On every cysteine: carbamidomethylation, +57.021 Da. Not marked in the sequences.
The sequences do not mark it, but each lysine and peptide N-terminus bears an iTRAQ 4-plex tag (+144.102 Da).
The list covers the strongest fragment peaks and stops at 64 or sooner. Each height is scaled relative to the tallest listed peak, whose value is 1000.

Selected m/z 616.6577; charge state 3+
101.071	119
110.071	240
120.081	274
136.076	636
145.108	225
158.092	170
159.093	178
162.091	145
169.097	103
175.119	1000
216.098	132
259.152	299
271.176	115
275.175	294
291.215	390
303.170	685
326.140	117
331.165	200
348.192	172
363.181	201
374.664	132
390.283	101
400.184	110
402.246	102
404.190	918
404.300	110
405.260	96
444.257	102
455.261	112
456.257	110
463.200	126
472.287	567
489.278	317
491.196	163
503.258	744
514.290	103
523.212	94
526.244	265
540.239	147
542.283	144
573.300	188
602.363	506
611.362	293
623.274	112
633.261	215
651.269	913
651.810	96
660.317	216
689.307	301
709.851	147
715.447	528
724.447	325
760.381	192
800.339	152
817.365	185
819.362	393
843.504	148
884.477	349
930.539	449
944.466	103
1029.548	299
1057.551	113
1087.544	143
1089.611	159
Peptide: MCSQPAVSQLLSNIR
Certainty: secure
Formula: C74[13C]3H134N23[15N]O24S2
Monoisotopic mass: 1846.9515 Da
Precursor error: -0.1 ppm
Share of listed intensity explained: 32%
Neutral mass: 1846.951 Da
Residues the ladder does not order: M1-S3, P5-A6, N13-I14
Fragment matches: immonium Q 101.07, tag ion 145.11, y1-NH3 158.09, y1 175.12, y2-NH3 271.18, y3 402.25, y4 489.28, b3 523.21, y5 602.36, a4 623.27, b4-H2O 633.26, b4 651.27, y6 715.45, b6 819.36, y7 843.50, y8 930.54

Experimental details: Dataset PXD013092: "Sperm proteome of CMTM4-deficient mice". The biological material was derived from Mus musculus. Recorded for this sample: material: sperm; itraq mix: Cmtm4 knockout and wild type. The proteins were cleaved with trypsin. Source instrument: Q Exactive.